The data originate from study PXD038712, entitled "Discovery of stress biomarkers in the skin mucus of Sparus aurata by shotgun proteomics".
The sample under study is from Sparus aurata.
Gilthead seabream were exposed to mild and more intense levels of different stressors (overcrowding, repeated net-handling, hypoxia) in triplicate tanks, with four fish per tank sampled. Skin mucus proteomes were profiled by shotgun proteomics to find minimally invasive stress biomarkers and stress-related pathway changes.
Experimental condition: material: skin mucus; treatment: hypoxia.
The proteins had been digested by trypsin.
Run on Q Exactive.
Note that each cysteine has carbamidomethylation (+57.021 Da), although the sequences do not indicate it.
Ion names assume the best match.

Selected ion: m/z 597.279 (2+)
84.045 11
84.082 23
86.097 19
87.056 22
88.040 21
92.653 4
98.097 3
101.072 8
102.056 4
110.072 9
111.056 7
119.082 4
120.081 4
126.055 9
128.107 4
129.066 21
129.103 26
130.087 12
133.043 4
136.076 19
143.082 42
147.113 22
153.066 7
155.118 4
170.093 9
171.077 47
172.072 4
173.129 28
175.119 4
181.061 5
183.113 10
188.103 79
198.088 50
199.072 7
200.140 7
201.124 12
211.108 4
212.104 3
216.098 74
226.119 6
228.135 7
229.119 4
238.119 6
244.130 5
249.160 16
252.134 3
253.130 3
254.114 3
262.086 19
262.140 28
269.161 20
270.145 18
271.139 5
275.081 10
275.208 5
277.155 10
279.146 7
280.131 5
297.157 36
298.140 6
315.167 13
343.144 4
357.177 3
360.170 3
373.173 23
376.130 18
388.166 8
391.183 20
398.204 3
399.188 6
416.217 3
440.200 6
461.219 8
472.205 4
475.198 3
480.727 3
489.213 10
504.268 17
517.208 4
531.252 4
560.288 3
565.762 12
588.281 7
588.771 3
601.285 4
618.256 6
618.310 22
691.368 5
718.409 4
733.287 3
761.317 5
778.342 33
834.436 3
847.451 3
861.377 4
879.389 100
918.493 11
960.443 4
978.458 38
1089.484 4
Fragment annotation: 147.113 -> y1, 262.140 -> y2, 391.183 -> y3, 504.268 -> y4, 618.310 -> y5, 778.342 -> y6, 879.389 -> y7, 440.200 -> y7++, 978.458 -> y8, 216.098 -> b2, 315.167 -> b3, 416.217 -> b4, 129.103 -> y1-H2O, 130.087 -> y1-NH3, 244.130 -> y2-H2O, 373.173 -> y3-H2O, 601.285 -> y5-NH3, 761.317 -> y6-NH3, 861.377 -> y7-H2O, 960.443 -> y8-H2O, 480.727 -> y8-H2O++, 531.252 -> y9-H2O++, 198.088 -> b2-H2O, 199.072 -> b2-NH3, 297.157 -> b3-H2O, 298.140 -> b3-NH3, 398.204 -> b4-H2O, 399.188 -> b4-NH3, 87.056 -> a1, 188.103 -> a2, 588.771 -> precursor-NH3++, 173.129 -> int. TV-CO, 183.113 -> int. TV-H2O, 200.140 -> int. NI-CO, 201.124 -> int. TV, 228.135 -> int. NI, 262.086 -> int. TC, 275.081 -> int. CN, 357.177 -> int. NIE, 376.130 -> int. TCN, 388.166 -> int. CNI, 472.205 -> int. NIED, 475.198 -> int. VTCN, 489.213 -> int. TCNI, 517.208 -> int. CNIE, 84.045 -> immonium E-H2O, 84.082 -> immonium K-NH3, 86.097 -> immonium L/I, 88.040 -> immonium D, 102.056 -> immonium E, 133.043 -> immonium C(cam)
Call: NTVTCNIEDK
Conf.: very strong, 99%
Modified residues: only the fixed ones
Chemical formula: C47H80N14O20S
Theoretical neutral mass: 1192.5394 Da
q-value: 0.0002
Protein: Filamin A (flna, A0A671TIY6)
Protein positions: 438-447
Observed mass: 1192.543 Da
Residues the ladder does not order: N1-T2